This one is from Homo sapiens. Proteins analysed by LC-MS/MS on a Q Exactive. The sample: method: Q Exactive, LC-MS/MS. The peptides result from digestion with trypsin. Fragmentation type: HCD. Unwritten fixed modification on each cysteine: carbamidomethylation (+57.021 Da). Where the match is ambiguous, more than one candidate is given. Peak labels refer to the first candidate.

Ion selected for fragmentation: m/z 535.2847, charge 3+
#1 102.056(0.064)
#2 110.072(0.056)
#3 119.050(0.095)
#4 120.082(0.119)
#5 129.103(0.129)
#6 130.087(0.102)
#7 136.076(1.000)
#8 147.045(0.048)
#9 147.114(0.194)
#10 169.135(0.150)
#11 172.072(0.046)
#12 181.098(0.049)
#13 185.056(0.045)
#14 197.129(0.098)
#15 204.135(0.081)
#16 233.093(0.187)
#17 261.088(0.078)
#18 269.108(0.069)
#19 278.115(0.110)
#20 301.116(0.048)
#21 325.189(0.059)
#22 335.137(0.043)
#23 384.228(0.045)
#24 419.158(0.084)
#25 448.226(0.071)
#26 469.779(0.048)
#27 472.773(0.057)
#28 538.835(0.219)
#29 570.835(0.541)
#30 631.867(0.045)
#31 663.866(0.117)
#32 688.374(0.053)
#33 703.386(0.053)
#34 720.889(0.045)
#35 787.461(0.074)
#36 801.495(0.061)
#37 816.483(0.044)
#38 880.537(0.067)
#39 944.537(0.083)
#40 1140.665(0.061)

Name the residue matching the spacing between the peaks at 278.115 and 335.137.
Here the gap is 57.022, a match for glycine (G) with its residue mass of 57.021.

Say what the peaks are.
102.056  imm(E)
129.103  y1-18
130.087  y1-17
136.076  imm(Y)
147.114  y1
169.135  int. PV-28
172.072  int. NG
197.129  int. PV
204.135  y2
261.088  b2-17
278.115  b2
301.116  int. NGE
325.189  int. PVQ
335.137  b3
384.228  y4-64
448.226  y4
472.773  y8^2
538.835  y10-64^2
570.835  y10^2
631.867  y12-64^2
663.866  y12^2
720.889  y13^2
816.483  y7
880.537  y8-64
944.537  y8
1140.665  y10

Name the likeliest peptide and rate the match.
{"YNGEPVQIRVPM(ox)GK": 0.99}

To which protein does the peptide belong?
Villin-1 (VIL1, P09327), residues 470 to 483.

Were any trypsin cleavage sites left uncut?
1, C-terminal to R9.